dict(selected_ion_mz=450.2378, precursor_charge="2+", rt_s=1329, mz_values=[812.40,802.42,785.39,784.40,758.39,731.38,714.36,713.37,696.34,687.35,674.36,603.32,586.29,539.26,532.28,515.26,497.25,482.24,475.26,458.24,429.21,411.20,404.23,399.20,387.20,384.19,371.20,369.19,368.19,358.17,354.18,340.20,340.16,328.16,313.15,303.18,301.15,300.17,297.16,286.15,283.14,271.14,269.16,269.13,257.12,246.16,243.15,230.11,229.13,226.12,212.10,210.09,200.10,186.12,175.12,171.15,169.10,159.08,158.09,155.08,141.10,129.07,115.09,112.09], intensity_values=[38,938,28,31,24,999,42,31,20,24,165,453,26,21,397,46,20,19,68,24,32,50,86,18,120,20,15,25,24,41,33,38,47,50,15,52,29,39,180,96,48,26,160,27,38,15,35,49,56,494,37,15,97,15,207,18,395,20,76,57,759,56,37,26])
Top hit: PAGAAGATGAR
Probability correct: 99%
Alternative assignments: none
Precursor mass error: -1.1 ppm
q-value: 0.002
Source protein: Collagen alpha-2(I) chain (Col1a2, Q01149)
Species: Mus musculus
Cleavage: one end was not made by the enzyme
Interpreted peaks:
ion	m/z
y1	175.12
y2	246.16
y3	303.18
y4	404.23
y5	475.26
y6	532.28
y7	603.32
y8	674.36
y9	731.38
y10	802.42
b2	169.10
b3	226.12
b4	297.16
b5	368.19
y1-NH3	158.09
y2-NH3	229.13
y3-NH3	286.15
y4-NH3	387.20
y5-NH3	458.24
y6-NH3	515.26
y7-NH3	586.29
y9-H2O	713.37
y9-NH3	714.36
y10-H2O	784.40
y10-NH3	785.39
a2	141.10
a4	269.16
a5	340.20
internal AG	129.07
internal TG	159.08
internal AGA	200.10
internal GAT-H2O	212.10
internal GAT	230.11
internal GAAG	257.12
internal AGAA	271.14
internal AGAT	301.15
R-NH3 immonium	112.09

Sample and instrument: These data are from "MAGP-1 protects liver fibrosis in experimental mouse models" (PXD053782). The sample under study is from Mus musculus. Recorded for this sample: material: liver extracellular matrix scaffold; genotype: wild type (Mfap2+/+ littermate); treatment: carbon tetrachloride (CCl4) injection; time: 8 weeks of CCl4; extract: decellularized insoluble matrix, in-solution digest. Digestion was done with trypsin. Measured on LTQ Orbitrap Elite (HCD).